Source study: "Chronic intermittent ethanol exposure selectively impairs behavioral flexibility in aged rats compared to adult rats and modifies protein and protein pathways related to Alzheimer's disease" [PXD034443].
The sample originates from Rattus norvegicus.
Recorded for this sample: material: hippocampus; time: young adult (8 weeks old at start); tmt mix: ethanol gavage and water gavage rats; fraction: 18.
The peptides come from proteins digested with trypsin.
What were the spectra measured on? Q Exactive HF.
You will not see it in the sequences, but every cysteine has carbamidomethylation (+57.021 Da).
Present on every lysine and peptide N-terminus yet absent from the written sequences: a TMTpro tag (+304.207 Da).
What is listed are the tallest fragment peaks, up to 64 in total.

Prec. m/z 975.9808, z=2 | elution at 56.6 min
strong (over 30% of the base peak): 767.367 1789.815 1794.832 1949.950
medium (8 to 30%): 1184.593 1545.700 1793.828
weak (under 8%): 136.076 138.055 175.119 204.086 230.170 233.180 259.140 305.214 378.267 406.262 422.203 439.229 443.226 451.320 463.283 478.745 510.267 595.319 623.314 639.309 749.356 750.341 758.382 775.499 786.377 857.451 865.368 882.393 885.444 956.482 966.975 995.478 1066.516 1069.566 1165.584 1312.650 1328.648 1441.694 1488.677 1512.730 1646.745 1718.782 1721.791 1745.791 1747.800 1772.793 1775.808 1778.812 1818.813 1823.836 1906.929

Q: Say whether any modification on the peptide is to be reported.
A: No, nothing to report.

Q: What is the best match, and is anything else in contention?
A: {"TGCYVALDQEAYTR": "high"}

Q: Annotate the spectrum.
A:
ion	m/z
imm(Y)	136.076
y1	175.119
y2-NH3	259.140
whole tag	305.214
a1	378.267
b1	406.262
y3-NH3	422.203
y3	439.229
b2	463.283
y4	510.267
a3	595.319
b3	623.314
y5	639.309
y6-H2O	749.356
y6-NH3	750.341
a4	758.382
y6	767.367
b4	786.377
a5	857.451
y7-NH3	865.368
y7	882.393
b5	885.444
b6	956.482
precursor-H2O(2+)	966.975
y8	995.478
y9	1066.516
b7	1069.566
y10	1165.584
b8	1184.593
b9	1312.650
y11	1328.648
b10	1441.694
y12	1488.677
b11	1512.730
y13	1545.700

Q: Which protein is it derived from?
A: Arachidonate--CoA ligase (Slc27a4, A6JTS4), residues 622 to 635.

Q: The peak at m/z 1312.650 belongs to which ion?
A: m/z 1312.650 is assigned as b9, that is, the first 9 residues (TGCYVALDQ), charge 1+.

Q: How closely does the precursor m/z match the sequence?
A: The m/z calculates to 975.9812, so the error is -0.4 ppm.